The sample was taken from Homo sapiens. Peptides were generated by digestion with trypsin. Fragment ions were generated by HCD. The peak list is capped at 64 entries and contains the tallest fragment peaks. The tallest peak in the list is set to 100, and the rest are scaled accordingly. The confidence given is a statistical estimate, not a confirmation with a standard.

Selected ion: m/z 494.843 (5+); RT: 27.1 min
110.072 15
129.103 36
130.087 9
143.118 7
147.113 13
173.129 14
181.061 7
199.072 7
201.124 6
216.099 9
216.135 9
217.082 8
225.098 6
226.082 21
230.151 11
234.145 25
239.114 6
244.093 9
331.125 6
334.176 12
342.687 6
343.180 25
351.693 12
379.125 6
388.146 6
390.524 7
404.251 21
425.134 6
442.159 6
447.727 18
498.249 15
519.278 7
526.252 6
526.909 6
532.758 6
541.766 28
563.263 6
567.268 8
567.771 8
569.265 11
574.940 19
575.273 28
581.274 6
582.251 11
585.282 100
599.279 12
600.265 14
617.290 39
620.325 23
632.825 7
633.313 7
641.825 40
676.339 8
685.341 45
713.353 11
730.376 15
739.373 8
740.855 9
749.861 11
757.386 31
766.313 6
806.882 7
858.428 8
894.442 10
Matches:
  TKSENGLQNESLSSTHHTDGLSK, probability 99%
Formula: C100H164N32O41 | From protein: Sentrin-specific protease 6 (SENP6, Q9GZR1) | Protein's organism: Homo sapiens | Neutral mass: 2469.179 Da | Stretches of unproven order: T1-K2, S3-G6, G20-L21
Peak labels:
m/z 147.113: y1
m/z 234.145: y2
m/z 404.251: y4
m/z 519.278: y5
m/z 620.325: y6
m/z 757.386: y7
m/z 894.442: y8
m/z 447.727: y8²⁺
m/z 498.249: y9²⁺
m/z 541.766: y10²⁺
m/z 585.282: y11²⁺
m/z 390.524: y11³⁺
m/z 641.825: y12²⁺
m/z 685.341: y13²⁺
m/z 749.861: y14²⁺
m/z 806.882: y15²⁺
m/z 230.151: b2
m/z 617.290: b6
m/z 730.376: b7
m/z 858.428: b8
m/z 129.103: y1-H2O
m/z 130.087: y1-NH3
m/z 216.135: y2-H2O
m/z 739.373: y7-H2O
m/z 532.758: y10-H2O²⁺
m/z 632.825: y12-H2O²⁺
m/z 633.313: y12-NH3²⁺
m/z 676.339: y13-H2O²⁺
m/z 740.855: y14-H2O²⁺
m/z 599.279: b6-H2O
m/z 600.265: b6-NH3
m/z 713.353: b7-NH3
m/z 173.129: int SL-CO
m/z 199.072: int SE-H2O
m/z 201.124: int SL
m/z 216.099: int EN-CO
m/z 217.082: int SE
m/z 226.082: int EN-H2O
m/z 239.114: int TH
m/z 244.093: int EN
m/z 331.125: int SEN
m/z 388.146: int SENG
m/z 110.072: imm. H